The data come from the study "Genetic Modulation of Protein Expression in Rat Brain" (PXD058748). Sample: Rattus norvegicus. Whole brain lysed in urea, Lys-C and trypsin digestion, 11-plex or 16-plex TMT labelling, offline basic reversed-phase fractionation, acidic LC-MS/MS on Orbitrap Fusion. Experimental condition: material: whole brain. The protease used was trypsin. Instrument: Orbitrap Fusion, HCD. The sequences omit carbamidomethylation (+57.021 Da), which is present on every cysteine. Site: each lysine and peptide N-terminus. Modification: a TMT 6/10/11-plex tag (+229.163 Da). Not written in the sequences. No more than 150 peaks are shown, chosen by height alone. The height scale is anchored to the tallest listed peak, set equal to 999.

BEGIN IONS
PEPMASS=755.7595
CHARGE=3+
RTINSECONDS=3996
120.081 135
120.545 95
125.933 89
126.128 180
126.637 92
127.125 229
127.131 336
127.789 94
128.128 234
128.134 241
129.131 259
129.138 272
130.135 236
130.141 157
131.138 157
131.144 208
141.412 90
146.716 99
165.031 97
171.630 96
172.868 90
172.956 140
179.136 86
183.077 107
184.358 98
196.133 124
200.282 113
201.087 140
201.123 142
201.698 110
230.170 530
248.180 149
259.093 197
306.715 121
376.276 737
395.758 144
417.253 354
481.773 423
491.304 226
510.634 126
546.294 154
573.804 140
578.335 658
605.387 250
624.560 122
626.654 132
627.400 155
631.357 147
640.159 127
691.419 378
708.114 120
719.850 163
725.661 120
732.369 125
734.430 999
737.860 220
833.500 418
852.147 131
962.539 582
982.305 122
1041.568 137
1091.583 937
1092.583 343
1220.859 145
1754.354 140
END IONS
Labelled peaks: 376.28 is y1 +K, 491.30 is y2 +D, 578.34 is y3 +S, 691.42 is y4 +L, 605.39 is b3 +YLV, 734.43 is b4 +E, 833.50 is b5 +V, 962.54 is b6 +E, 1091.58 is b7 +E, 183.08 is AE-H2O internal, 201.09 is AE internal, 201.12 is LS internal, 259.09 is EE internal, 230.17 is whole tag, 126.13 is reporter, 127.13 is reporter, 127.13 is reporter, 128.13 is reporter, 128.13 is reporter, 129.13 is reporter, 129.14 is reporter, 130.14 is reporter, 130.14 is reporter, 131.14 is reporter, 131.14 is reporter, 1092.58 is b7 M+1
Plausible peptides:
  YLVEVEELAEAVLSDK (high, 99%)
Mass error: +0.4 ppm
Share of listed intensity explained: 63%
Bond coverage: 9 of 15
Taxon: Rattus norvegicus